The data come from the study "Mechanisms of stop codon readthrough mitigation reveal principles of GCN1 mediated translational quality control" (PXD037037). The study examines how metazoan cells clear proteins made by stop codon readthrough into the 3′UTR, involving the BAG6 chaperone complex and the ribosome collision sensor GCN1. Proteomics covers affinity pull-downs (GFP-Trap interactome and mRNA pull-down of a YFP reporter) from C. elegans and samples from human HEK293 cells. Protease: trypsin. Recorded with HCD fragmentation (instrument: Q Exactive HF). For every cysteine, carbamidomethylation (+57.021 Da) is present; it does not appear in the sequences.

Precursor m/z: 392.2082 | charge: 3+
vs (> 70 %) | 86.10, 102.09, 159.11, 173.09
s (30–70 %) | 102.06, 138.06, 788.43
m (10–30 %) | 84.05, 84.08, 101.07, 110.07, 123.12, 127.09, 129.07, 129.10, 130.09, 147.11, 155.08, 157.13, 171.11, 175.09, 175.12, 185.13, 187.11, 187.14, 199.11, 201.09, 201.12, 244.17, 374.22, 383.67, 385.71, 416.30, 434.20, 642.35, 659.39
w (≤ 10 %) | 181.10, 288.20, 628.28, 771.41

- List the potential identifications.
  #1 AESVENELRK (prob. 99%)

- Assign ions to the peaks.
  y1: 147.11
y3: 416.30
y5: 659.39
y6: 788.43
b2: 201.09
y1-H2O: 129.10
y1-NH3: 130.09
y6-NH3: 771.41
y6-H2O^2: 385.71
a2: 173.09
E-H2O immonium: 84.05
K-NH3 immonium: 84.08
L/I immonium: 86.10
E immonium: 102.06

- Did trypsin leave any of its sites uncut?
  Yes, 1: after R9.